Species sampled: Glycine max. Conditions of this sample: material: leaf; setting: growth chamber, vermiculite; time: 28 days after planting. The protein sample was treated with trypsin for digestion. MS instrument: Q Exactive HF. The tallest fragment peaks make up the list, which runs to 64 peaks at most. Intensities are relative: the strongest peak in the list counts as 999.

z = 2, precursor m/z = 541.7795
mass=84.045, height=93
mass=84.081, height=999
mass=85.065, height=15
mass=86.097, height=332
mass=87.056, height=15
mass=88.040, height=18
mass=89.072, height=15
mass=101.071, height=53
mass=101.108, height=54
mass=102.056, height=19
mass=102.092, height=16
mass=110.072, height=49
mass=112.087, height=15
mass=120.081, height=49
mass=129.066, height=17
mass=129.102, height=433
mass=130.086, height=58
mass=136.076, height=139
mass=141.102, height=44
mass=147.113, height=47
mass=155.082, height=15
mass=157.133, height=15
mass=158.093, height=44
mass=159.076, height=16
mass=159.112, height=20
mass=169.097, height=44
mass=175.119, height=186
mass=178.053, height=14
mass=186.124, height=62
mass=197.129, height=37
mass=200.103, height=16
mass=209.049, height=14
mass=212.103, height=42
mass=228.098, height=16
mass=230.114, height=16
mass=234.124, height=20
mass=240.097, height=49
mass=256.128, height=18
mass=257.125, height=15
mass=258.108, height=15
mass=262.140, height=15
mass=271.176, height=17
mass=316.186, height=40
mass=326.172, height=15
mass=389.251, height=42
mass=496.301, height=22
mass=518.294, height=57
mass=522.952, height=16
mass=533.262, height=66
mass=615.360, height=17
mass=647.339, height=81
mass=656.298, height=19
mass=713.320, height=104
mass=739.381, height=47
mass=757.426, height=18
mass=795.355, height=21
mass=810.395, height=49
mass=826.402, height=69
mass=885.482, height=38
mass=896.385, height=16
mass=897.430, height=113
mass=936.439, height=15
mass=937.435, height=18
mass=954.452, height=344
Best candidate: KGSYEETIR (0.99)
Modifications: none | Molecular formula: C46H75N13O17 | Monoisotopic mass: 1081.5404 Da | Mass error: +3.7 ppm | Explained intensity: 64% | Bond coverage: 8 of 8 | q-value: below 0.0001 | Measured neutral mass: 1081.544 Da
Fragment ions: y1 = 175.119 | y3 = 389.251 | y4 = 518.294 | y5 = 647.339 | y6 = 810.395 | y7 = 897.430 | y8 = 954.452 | b2 = 186.124 | b7 = 795.355 | y1-NH3 = 158.093 | y2-NH3 = 271.176 | y8-H2O = 936.439 | y8-NH3 = 937.435 | b2-NH3 = 169.097 | b3-NH3 = 256.128 | a1 = 101.108 | parent-NH3²⁺ = 533.262 | immonium E-H2O = 84.045 | immonium K-NH3 = 84.081 | immonium L/I = 86.097 | immonium E = 102.056 | immonium R-NH3 = 112.087 | immonium Y = 136.076